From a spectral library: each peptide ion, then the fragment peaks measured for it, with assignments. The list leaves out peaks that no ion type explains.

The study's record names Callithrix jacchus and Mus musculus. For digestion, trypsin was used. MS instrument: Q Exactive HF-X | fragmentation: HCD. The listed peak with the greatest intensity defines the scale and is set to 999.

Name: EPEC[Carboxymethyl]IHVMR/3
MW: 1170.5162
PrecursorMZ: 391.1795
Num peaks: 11
84.045 354 imm(E-H2O)
86.097 999 imm(L/I)
102.055 321 a1+
110.071 512 imm(H)
175.119 350 y1+
209.092 271 b2-H2O+
271.646 182 y4++
306.159 183 y2+
405.228 315 y3+
464.209 116 y7-H2O++
542.284 216 y4+
ID confidence: confident, 99%

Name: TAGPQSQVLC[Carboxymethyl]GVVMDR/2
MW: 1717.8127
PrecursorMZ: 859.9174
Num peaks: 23
145.096 112 a2+
155.081 176 b2-H2O+
173.092 133 b2+
175.119 593 y1+
212.101 125 b3-H2O+
226.118 485 int(PQ)
230.111 103 b3+
283.140 301 int(GPQ)
290.144 101 y2+
313.147 117 int(PQS)
421.185 309 y3+
437.209 106 b5-H2O+
441.209 131 int(PQSQ)
520.253 387 y4+
676.342 383 y6+
745.363 164 y13++
752.350 97 b8-NH3+
837.356 636 y7+
950.440 999 y8+
1049.509 715 y9+
1177.572 352 y10+
1264.597 628 y11+
1392.653 141 y12+
ID confidence: confident, 99%

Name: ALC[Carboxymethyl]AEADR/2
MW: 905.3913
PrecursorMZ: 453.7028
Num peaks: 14
84.044 63 imm(E-H2O)
86.097 999 imm(L/I)
102.055 85 imm(E)
157.133 846 a2+
175.118 267 y1+
185.128 276 b2+
205.063 62 int(C[Carboxymethyl]A-CO)
233.058 40 int(C[Carboxymethyl]A)
247.111 42 int(LC[Carboxymethyl]-CO)
275.104 29 int(LC[Carboxymethyl])
361.182 127 y3+
490.226 88 y4+
561.266 125 y5+
722.279 206 y6+
ID confidence: confident, 99%